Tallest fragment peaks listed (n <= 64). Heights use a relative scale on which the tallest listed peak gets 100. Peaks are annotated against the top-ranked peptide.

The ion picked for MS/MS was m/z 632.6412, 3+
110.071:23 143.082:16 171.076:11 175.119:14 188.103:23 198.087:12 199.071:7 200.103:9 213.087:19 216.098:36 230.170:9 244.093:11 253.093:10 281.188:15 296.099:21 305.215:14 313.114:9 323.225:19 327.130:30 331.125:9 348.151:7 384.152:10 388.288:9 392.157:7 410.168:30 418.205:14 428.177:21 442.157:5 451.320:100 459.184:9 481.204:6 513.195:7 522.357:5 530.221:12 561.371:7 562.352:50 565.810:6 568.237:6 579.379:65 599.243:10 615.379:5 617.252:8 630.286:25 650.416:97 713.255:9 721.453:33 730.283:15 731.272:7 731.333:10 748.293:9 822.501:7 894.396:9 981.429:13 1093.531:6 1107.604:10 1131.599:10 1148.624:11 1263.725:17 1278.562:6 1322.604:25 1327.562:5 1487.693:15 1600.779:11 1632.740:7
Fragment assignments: y1 +K[TMTpro] = 451.32, y2 +Q = 579.38, y3 +A = 650.42, y4 +A = 721.45, y5 +T = 822.50, y8 +PDN = 1148.62, b2 +NT = 216.10, b3 +D = 331.13, b4 +Q = 459.18, b5 +A = 530.22, b6 +S = 617.25, b7 +M = 748.29, y2-18 = 561.37, y2-17 = 562.35, y8-17 = 1131.60, y8-18(2+) = 565.81, b2-18 = 198.09, b2-17 = 199.07, b3-18 = 313.11, b4-17 = 442.16, b5-17 = 513.20, b6-18 = 599.24, b7-18 = 730.28, b7-17 = 731.27, a2 = 188.10, int. AA = 143.08, int. QA = 200.10, int. PD = 213.09, int. DQ = 244.09, int. PDN = 327.13, int. PDNT = 428.18, whole tag = 305.22
Peptide matches:
1. NTDQASMPDNTAAQK[TMTpro] - 99%
Modifications: a TMTpro tag on K15
Elemental formula: C70[13C]7H127N21[15N]2O30S
Monoisotopic mass: 1894.9015 Da
Precursor error: +0.1 ppm
Matched intensity: 64%
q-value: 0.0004
Neutral mass: 1894.902 Da

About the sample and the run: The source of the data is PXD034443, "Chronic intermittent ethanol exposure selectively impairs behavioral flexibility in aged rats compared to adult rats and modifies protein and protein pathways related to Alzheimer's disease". Sample source (organism): Rattus norvegicus. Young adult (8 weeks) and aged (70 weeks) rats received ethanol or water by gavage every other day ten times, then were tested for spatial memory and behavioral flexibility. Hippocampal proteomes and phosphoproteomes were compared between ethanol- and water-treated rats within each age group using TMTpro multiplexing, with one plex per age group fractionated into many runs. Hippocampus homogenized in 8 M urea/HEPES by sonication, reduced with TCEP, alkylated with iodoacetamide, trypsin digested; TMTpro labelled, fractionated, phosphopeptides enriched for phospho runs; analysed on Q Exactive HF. Sample details: material: hippocampus; time: young adult (8 weeks old at start); tmt mix: ethanol gavage and water gavage rats; fraction: 4. Proteins were subjected to digestion with trypsin. Mass spectrometer used: Q Exactive HF.